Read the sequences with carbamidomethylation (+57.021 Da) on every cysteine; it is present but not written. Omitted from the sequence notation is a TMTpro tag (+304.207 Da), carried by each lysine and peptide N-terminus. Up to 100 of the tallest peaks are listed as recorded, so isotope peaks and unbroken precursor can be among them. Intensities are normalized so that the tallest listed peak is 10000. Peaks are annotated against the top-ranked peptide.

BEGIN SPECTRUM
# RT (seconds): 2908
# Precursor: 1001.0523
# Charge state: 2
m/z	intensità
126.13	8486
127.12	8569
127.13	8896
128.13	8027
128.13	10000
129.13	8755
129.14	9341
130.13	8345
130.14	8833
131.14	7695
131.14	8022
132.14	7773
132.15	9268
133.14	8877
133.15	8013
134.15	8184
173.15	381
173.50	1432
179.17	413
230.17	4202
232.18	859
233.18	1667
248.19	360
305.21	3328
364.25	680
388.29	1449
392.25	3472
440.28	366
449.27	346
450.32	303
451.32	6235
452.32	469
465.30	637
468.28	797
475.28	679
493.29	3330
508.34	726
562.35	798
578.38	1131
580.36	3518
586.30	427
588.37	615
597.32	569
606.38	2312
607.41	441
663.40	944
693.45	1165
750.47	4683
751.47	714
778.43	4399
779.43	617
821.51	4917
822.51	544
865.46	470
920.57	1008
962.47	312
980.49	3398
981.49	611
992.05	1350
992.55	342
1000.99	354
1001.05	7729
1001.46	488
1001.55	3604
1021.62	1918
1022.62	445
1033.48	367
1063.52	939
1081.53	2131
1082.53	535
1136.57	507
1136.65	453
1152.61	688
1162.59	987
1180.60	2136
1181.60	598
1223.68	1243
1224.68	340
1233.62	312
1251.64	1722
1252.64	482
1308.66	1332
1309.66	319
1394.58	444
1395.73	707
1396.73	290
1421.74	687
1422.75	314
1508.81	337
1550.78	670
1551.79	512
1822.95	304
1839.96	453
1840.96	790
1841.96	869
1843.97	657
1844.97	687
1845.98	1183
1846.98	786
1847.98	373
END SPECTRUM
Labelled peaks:
m/z 451.32: y(1)
m/z 580.36: y(2)
m/z 693.45: y(3)
m/z 750.47: y(4)
m/z 821.51: y(5)
m/z 920.57: y(6)
m/z 1021.62: y(7)
m/z 1136.65: y(8)
m/z 1223.68: y(9)
m/z 1395.73: y(11)
m/z 1508.81: y(12)
m/z 392.25: b(1)
m/z 493.29: b(2)
m/z 606.38: b(3)
m/z 663.40: b(4)
m/z 778.43: b(5)
m/z 865.46: b(6)
m/z 980.49: b(7)
m/z 1081.53: b(8)
m/z 1180.60: b(9)
m/z 1251.64: b(10)
m/z 1308.66: b(11)
m/z 1421.74: b(12)
m/z 1550.78: b(13)
m/z 562.35: y(2)-H2O
m/z 475.28: b(2)-H2O
m/z 588.37: b(3)-H2O
m/z 962.47: b(7)-H2O
m/z 1063.52: b(8)-H2O
m/z 1162.59: b(9)-H2O
m/z 1233.62: b(10)-H2O
m/z 364.25: a(1)
m/z 465.30: a(2)
m/z 578.38: a(3)
m/z 1152.61: a(9)
m/z 992.05: parent-H2O^2+
m/z 1001.05: parent^2+
m/z 305.21: cleaved tag
m/z 126.13: reporter ion
m/z 127.12: reporter ion
m/z 127.13: reporter ion
m/z 128.13: reporter ion
m/z 128.13: reporter ion
m/z 129.13: reporter ion
m/z 129.14: reporter ion
m/z 130.13: reporter ion
m/z 130.14: reporter ion
m/z 131.14: reporter ion
m/z 131.14: reporter ion
m/z 132.14: reporter ion
m/z 132.15: reporter ion
m/z 133.14: reporter ion
m/z 133.15: reporter ion
m/z 134.15: reporter ion
m/z 452.32: y(1) isotope
m/z 751.47: y(4) isotope
m/z 779.43: b(5) isotope
m/z 822.51: y(5) isotope
m/z 981.49: b(7) isotope
m/z 992.55: parent-H2O^2+ isotope
m/z 1001.55: parent^2+ isotope
m/z 1022.62: y(7) isotope
m/z 1082.53: b(8) isotope
m/z 1181.60: b(9) isotope
m/z 1224.68: y(9) isotope
m/z 1252.64: b(10) isotope
m/z 1309.66: b(11) isotope
m/z 1396.73: y(11) isotope
m/z 1422.75: b(12) isotope
m/z 1551.79: b(13) isotope
Leading candidate: STLGDSDTVAGLEK
Estimated confidence: 0.99
Mods: only the fixed ones
Monoisotopic mass: 2000.0923 Da
Mass error: -1.1 ppm
Cleavages seen: 13 of 13
Precursor neutral mass: 2000.090 Da

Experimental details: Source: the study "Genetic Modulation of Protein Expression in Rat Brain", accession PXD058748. Biological source: Rattus norvegicus. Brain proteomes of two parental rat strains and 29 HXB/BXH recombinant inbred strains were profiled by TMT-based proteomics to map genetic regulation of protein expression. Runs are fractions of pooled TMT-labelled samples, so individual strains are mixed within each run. Protease used: trypsin. Acquisition details: instrument Orbitrap Fusion, fragmentation HCD.